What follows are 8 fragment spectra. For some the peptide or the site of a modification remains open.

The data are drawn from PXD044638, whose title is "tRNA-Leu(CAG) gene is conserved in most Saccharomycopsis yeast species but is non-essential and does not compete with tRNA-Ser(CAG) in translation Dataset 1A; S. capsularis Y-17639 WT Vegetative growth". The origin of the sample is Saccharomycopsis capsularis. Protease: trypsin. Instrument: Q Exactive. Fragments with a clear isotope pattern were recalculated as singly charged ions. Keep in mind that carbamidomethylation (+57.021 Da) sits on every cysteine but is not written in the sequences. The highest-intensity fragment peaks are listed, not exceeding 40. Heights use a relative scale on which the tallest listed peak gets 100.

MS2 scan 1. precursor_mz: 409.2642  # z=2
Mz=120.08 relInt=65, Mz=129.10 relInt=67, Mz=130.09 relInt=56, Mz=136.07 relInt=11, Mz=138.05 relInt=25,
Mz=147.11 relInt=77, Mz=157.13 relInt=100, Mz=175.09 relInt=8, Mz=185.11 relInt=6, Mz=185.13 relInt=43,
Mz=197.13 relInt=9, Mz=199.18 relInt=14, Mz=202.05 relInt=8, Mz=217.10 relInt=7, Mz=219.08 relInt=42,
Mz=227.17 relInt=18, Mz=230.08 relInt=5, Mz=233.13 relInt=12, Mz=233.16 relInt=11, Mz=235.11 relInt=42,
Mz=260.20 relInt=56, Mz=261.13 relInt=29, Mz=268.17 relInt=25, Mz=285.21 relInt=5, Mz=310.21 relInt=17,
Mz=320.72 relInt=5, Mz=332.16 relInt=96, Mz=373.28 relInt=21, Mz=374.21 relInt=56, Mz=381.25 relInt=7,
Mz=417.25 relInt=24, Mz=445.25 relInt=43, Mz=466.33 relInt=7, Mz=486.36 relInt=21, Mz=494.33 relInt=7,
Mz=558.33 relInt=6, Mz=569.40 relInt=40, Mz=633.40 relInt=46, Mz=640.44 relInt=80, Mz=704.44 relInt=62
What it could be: {"(+26.02)-FASLILK": "90%"}
Interpreted peaks:
Mz=120.08 relInt=65 label=immonium F, Mz=129.10 relInt=67 label=y1-H2O, Mz=130.09 relInt=56 label=y1-NH3, Mz=136.07 relInt=11 label=none, Mz=138.05 relInt=25 label=none,
Mz=147.11 relInt=77 label=y1, Mz=157.13 relInt=100 label=none, Mz=175.09 relInt=8 label=none, Mz=185.11 relInt=6 label=none, Mz=185.13 relInt=43 label=none,
Mz=197.13 relInt=9 label=none, Mz=199.18 relInt=14 label=none, Mz=202.05 relInt=8 label=none, Mz=217.10 relInt=7 label=none, Mz=219.08 relInt=42 label=none,
Mz=227.17 relInt=18 label=none, Mz=230.08 relInt=5 label=none, Mz=233.13 relInt=12 label=none, Mz=233.16 relInt=11 label=none, Mz=235.11 relInt=42 label=none,
Mz=260.20 relInt=56 label=y2, Mz=261.13 relInt=29 label=none, Mz=268.17 relInt=25 label=none, Mz=285.21 relInt=5 label=none, Mz=310.21 relInt=17 label=none,
Mz=320.72 relInt=5 label=none, Mz=332.16 relInt=96 label=b3, Mz=373.28 relInt=21 label=y3, Mz=374.21 relInt=56 label=none, Mz=381.25 relInt=7 label=none,
Mz=417.25 relInt=24 label=a4, Mz=445.25 relInt=43 label=b4, Mz=466.33 relInt=7 label=none, Mz=486.36 relInt=21 label=y4, Mz=494.33 relInt=7 label=none,
Mz=558.33 relInt=6 label=b5, Mz=569.40 relInt=40 label=none, Mz=633.40 relInt=46 label=none, Mz=640.44 relInt=80 label=none, Mz=704.44 relInt=62 label=none

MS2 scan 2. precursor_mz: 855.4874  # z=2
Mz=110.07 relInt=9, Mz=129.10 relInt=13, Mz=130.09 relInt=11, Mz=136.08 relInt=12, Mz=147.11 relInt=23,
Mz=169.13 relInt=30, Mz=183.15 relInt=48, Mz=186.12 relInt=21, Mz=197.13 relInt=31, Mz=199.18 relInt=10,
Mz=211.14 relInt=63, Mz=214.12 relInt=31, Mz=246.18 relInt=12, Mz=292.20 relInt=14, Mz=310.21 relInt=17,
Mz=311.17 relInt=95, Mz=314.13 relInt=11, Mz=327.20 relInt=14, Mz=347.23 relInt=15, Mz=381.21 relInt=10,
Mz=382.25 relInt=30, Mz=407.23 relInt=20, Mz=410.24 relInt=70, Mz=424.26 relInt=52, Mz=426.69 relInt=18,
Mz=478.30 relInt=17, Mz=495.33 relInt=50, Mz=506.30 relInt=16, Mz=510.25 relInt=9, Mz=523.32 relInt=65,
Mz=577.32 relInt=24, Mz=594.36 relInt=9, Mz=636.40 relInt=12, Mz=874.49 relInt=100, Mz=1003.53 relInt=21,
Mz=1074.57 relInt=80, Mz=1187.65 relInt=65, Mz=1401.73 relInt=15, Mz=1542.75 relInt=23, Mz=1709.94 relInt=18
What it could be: {"LPVNVVAEP(+15.99)SIVETVK": "35%", "something else": "65%"}
Interpreted peaks:
Mz=110.07 relInt=9 label=none, Mz=129.10 relInt=13 label=y1-H2O, Mz=130.09 relInt=11 label=y1-NH3, Mz=136.08 relInt=12 label=none, Mz=147.11 relInt=23 label=y1,
Mz=169.13 relInt=30 label=none, Mz=183.15 relInt=48 label=a2, Mz=186.12 relInt=21 label=none, Mz=197.13 relInt=31 label=none, Mz=199.18 relInt=10 label=none,
Mz=211.14 relInt=63 label=b2, Mz=214.12 relInt=31 label=none, Mz=246.18 relInt=12 label=y2, Mz=292.20 relInt=14 label=b3-H2O, Mz=310.21 relInt=17 label=b3,
Mz=311.17 relInt=95 label=internal PVN, Mz=314.13 relInt=11 label=internal AEP(+15.99), Mz=327.20 relInt=14 label=none, Mz=347.23 relInt=15 label=y3, Mz=381.21 relInt=10 label=none,
Mz=382.25 relInt=30 label=none, Mz=407.23 relInt=20 label=b4-NH3, Mz=410.24 relInt=70 label=internal PVNV, Mz=424.26 relInt=52 label=b4, Mz=426.69 relInt=18 label=none,
Mz=478.30 relInt=17 label=none, Mz=495.33 relInt=50 label=a5, Mz=506.30 relInt=16 label=b5-NH3, Mz=510.25 relInt=9 label=none, Mz=523.32 relInt=65 label=b5,
Mz=577.32 relInt=24 label=none, Mz=594.36 relInt=9 label=none, Mz=636.40 relInt=12 label=none, Mz=874.49 relInt=100 label=none, Mz=1003.53 relInt=21 label=none,
Mz=1074.57 relInt=80 label=none, Mz=1187.65 relInt=65 label=y11, Mz=1401.73 relInt=15 label=none, Mz=1542.75 relInt=23 label=none, Mz=1709.94 relInt=18 label=none

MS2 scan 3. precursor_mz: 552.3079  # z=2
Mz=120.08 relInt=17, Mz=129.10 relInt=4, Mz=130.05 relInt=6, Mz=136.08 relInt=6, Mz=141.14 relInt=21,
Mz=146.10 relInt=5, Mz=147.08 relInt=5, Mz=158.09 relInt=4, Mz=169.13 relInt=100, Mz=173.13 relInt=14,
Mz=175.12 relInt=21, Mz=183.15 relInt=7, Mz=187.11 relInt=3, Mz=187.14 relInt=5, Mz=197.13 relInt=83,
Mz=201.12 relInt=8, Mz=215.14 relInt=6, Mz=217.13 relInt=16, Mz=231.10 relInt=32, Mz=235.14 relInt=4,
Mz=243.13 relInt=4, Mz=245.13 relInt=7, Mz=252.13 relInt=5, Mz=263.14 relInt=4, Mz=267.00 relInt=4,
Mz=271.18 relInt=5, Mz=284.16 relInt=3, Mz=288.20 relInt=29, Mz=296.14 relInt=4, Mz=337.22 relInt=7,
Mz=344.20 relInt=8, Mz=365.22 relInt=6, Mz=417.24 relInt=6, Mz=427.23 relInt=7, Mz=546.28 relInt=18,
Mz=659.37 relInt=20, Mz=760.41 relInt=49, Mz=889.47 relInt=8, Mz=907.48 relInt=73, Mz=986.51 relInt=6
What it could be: {"(+26.02)-VAFTIEEIR": "80%", "something else": "20%"}
Interpreted peaks:
Mz=120.08 relInt=17 label=immonium F, Mz=129.10 relInt=4 label=none, Mz=130.05 relInt=6 label=none, Mz=136.08 relInt=6 label=none, Mz=141.14 relInt=21 label=none,
Mz=146.10 relInt=5 label=none, Mz=147.08 relInt=5 label=none, Mz=158.09 relInt=4 label=y1-NH3, Mz=169.13 relInt=100 label=a2, Mz=173.13 relInt=14 label=none,
Mz=175.12 relInt=21 label=y1, Mz=183.15 relInt=7 label=none, Mz=187.11 relInt=3 label=none, Mz=187.14 relInt=5 label=internal TI-CO, Mz=197.13 relInt=83 label=b2,
Mz=201.12 relInt=8 label=none, Mz=215.14 relInt=6 label=internal TI, Mz=217.13 relInt=16 label=none, Mz=231.10 relInt=32 label=none, Mz=235.14 relInt=4 label=none,
Mz=243.13 relInt=4 label=internal IE, Mz=245.13 relInt=7 label=none, Mz=252.13 relInt=5 label=none, Mz=263.14 relInt=4 label=none, Mz=267.00 relInt=4 label=none,
Mz=271.18 relInt=5 label=y2-NH3, Mz=284.16 relInt=3 label=none, Mz=288.20 relInt=29 label=y2, Mz=296.14 relInt=4 label=none, Mz=337.22 relInt=7 label=none,
Mz=344.20 relInt=8 label=b3, Mz=365.22 relInt=6 label=none, Mz=417.24 relInt=6 label=y3, Mz=427.23 relInt=7 label=b4-H2O, Mz=546.28 relInt=18 label=y4,
Mz=659.37 relInt=20 label=y5, Mz=760.41 relInt=49 label=y6, Mz=889.47 relInt=8 label=y7-H2O, Mz=907.48 relInt=73 label=y7, Mz=986.51 relInt=6 label=none

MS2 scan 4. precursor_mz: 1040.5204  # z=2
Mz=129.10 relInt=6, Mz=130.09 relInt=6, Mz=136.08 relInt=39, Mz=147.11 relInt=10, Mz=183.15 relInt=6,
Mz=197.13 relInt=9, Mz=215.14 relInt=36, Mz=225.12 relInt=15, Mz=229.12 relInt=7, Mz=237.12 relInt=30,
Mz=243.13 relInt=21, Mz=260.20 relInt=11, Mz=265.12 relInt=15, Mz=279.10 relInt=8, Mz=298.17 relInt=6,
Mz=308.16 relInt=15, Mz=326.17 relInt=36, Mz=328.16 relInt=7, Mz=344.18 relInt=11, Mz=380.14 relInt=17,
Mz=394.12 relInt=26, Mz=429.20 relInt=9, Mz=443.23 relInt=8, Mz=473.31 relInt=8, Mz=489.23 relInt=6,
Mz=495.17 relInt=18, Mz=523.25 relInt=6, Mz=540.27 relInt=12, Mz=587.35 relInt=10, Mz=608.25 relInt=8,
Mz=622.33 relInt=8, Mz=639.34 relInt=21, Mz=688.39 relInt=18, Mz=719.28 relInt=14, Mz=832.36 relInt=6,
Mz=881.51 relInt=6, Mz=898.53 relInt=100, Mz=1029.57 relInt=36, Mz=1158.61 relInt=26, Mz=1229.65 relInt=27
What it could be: {"E(+14.02)VTYDDLANM(+15.99)PLTNNVIK": "40%", "something else": "60%"}
Interpreted peaks:
Mz=129.10 relInt=6 label=y1-H2O, Mz=130.09 relInt=6 label=y1-NH3, Mz=136.08 relInt=39 label=immonium Y, Mz=147.11 relInt=10 label=y1, Mz=183.15 relInt=6 label=none,
Mz=197.13 relInt=9 label=none, Mz=215.14 relInt=36 label=a2, Mz=225.12 relInt=15 label=b2-H2O, Mz=229.12 relInt=7 label=internal DL, Mz=237.12 relInt=30 label=internal TY-CO,
Mz=243.13 relInt=21 label=b2, Mz=260.20 relInt=11 label=y2, Mz=265.12 relInt=15 label=internal TY, Mz=279.10 relInt=8 label=internal YD, Mz=298.17 relInt=6 label=none,
Mz=308.16 relInt=15 label=none, Mz=326.17 relInt=36 label=b3-H2O, Mz=328.16 relInt=7 label=internal NNV, Mz=344.18 relInt=11 label=b3, Mz=380.14 relInt=17 label=internal TYD,
Mz=394.12 relInt=26 label=internal YDD, Mz=429.20 relInt=9 label=none, Mz=443.23 relInt=8 label=internal LTNN, Mz=473.31 relInt=8 label=y4, Mz=489.23 relInt=6 label=b4-H2O,
Mz=495.17 relInt=18 label=internal TYDD, Mz=523.25 relInt=6 label=none, Mz=540.27 relInt=12 label=internal PLTNN, Mz=587.35 relInt=10 label=y5, Mz=608.25 relInt=8 label=none,
Mz=622.33 relInt=8 label=none, Mz=639.34 relInt=21 label=internal PLTNNV, Mz=688.39 relInt=18 label=y6, Mz=719.28 relInt=14 label=b6-H2O, Mz=832.36 relInt=6 label=b7-H2O,
Mz=881.51 relInt=6 label=y8-NH3, Mz=898.53 relInt=100 label=y8, Mz=1029.57 relInt=36 label=none, Mz=1158.61 relInt=26 label=none, Mz=1229.65 relInt=27 label=none

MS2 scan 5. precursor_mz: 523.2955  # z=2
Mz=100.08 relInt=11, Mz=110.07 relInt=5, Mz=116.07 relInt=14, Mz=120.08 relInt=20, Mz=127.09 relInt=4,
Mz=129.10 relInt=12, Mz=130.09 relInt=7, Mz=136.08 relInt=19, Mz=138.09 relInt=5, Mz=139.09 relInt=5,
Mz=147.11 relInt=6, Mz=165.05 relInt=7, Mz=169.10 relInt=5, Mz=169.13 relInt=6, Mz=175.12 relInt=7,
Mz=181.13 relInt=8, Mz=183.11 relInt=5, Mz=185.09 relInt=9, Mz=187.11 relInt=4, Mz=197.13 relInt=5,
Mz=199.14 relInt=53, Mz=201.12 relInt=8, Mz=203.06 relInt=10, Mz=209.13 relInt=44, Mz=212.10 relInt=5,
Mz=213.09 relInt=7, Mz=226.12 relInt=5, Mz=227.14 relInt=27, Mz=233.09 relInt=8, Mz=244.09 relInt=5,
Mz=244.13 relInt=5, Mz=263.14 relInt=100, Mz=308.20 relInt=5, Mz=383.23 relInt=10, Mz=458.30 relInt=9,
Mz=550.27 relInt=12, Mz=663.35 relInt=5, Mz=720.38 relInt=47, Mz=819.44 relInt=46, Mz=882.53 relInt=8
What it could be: {"(+26.02)-VTVGINGFGR": "85%", "something else": "15%"}
Interpreted peaks:
Mz=100.08 relInt=11 label=none, Mz=110.07 relInt=5 label=none, Mz=116.07 relInt=14 label=none, Mz=120.08 relInt=20 label=immonium F, Mz=127.09 relInt=4 label=none,
Mz=129.10 relInt=12 label=none, Mz=130.09 relInt=7 label=none, Mz=136.08 relInt=19 label=none, Mz=138.09 relInt=5 label=none, Mz=139.09 relInt=5 label=none,
Mz=147.11 relInt=6 label=none, Mz=165.05 relInt=7 label=none, Mz=169.10 relInt=5 label=none, Mz=169.13 relInt=6 label=none, Mz=175.12 relInt=7 label=y1,
Mz=181.13 relInt=8 label=none, Mz=183.11 relInt=5 label=internal TV-H2O, Mz=185.09 relInt=9 label=none, Mz=187.11 relInt=4 label=none, Mz=197.13 relInt=5 label=none,
Mz=199.14 relInt=53 label=a2, Mz=201.12 relInt=8 label=internal TV, Mz=203.06 relInt=10 label=none, Mz=209.13 relInt=44 label=b2-H2O, Mz=212.10 relInt=5 label=none,
Mz=213.09 relInt=7 label=none, Mz=226.12 relInt=5 label=none, Mz=227.14 relInt=27 label=b2, Mz=233.09 relInt=8 label=none, Mz=244.09 relInt=5 label=none,
Mz=244.13 relInt=5 label=none, Mz=263.14 relInt=100 label=none, Mz=308.20 relInt=5 label=b3-H2O, Mz=383.23 relInt=10 label=b4, Mz=458.30 relInt=9 label=none,
Mz=550.27 relInt=12 label=y5, Mz=663.35 relInt=5 label=y6, Mz=720.38 relInt=47 label=y7, Mz=819.44 relInt=46 label=y8, Mz=882.53 relInt=8 label=none

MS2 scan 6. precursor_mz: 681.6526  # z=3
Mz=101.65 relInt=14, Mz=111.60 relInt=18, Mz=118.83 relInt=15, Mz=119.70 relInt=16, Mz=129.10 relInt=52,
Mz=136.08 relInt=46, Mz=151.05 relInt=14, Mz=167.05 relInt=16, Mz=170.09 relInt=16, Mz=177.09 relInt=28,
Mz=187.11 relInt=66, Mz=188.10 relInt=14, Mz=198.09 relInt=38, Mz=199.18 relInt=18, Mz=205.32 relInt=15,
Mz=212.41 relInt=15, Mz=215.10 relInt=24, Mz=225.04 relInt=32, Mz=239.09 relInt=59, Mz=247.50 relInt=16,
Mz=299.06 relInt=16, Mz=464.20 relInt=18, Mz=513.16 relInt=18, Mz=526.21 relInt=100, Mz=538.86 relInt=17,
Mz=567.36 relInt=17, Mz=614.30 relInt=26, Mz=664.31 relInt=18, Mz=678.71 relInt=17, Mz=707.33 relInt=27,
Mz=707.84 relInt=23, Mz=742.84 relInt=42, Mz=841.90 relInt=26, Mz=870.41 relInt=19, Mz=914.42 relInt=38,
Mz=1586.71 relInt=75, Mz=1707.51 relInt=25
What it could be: {"VSEELHFSSVTSGASDDFK selected as M+1": "60%", "something else": "40%"}
Interpreted peaks:
Mz=101.65 relInt=14 label=none, Mz=111.60 relInt=18 label=none, Mz=118.83 relInt=15 label=none, Mz=119.70 relInt=16 label=none, Mz=129.10 relInt=52 label=y1-H2O,
Mz=136.08 relInt=46 label=none, Mz=151.05 relInt=14 label=none, Mz=167.05 relInt=16 label=none, Mz=170.09 relInt=16 label=none, Mz=177.09 relInt=28 label=none,
Mz=187.11 relInt=66 label=b2, Mz=188.10 relInt=14 label=none, Mz=198.09 relInt=38 label=none, Mz=199.18 relInt=18 label=none, Mz=205.32 relInt=15 label=none,
Mz=212.41 relInt=15 label=none, Mz=215.10 relInt=24 label=none, Mz=225.04 relInt=32 label=none, Mz=239.09 relInt=59 label=none, Mz=247.50 relInt=16 label=none,
Mz=299.06 relInt=16 label=none, Mz=464.20 relInt=18 label=y9++, Mz=513.16 relInt=18 label=none, Mz=526.21 relInt=100 label=none, Mz=538.86 relInt=17 label=none,
Mz=567.36 relInt=17 label=none, Mz=614.30 relInt=26 label=none, Mz=664.31 relInt=18 label=none, Mz=678.71 relInt=17 label=none, Mz=707.33 relInt=27 label=b14-H2O++,
Mz=707.84 relInt=23 label=none, Mz=742.84 relInt=42 label=y14++, Mz=841.90 relInt=26 label=none, Mz=870.41 relInt=19 label=none, Mz=914.42 relInt=38 label=none,
Mz=1586.71 relInt=75 label=none, Mz=1707.51 relInt=25 label=none

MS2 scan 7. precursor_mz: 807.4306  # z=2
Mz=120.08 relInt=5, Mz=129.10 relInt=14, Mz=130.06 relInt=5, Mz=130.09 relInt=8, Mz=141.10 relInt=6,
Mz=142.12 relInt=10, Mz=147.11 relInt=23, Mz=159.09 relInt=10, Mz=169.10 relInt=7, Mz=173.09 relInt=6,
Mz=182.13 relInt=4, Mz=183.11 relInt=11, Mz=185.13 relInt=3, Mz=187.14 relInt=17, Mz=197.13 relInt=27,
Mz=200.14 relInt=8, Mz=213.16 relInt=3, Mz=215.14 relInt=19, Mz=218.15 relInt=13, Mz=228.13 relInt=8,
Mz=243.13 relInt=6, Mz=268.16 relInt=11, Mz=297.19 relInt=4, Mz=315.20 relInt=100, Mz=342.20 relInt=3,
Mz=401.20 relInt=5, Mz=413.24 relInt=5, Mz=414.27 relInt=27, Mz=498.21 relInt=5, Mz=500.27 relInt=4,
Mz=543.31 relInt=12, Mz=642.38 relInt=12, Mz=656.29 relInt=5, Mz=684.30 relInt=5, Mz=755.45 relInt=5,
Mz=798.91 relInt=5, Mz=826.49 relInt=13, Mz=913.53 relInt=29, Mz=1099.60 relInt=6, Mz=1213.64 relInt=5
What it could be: unknown

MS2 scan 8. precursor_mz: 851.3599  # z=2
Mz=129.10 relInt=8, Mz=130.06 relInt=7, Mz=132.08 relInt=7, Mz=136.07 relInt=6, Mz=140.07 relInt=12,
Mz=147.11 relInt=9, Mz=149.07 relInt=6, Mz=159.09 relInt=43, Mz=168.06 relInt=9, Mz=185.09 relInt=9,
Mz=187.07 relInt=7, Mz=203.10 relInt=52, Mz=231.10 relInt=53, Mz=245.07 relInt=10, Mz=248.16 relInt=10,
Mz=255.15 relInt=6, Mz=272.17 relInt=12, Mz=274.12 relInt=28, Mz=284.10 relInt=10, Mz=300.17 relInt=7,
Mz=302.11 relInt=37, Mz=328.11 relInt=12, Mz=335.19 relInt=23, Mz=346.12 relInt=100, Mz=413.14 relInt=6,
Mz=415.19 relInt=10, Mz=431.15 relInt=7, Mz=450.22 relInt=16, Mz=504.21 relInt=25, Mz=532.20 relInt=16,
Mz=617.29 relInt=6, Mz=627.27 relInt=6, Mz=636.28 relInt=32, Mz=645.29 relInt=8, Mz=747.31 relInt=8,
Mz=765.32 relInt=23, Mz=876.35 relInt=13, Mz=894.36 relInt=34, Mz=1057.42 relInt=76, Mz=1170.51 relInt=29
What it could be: no confident match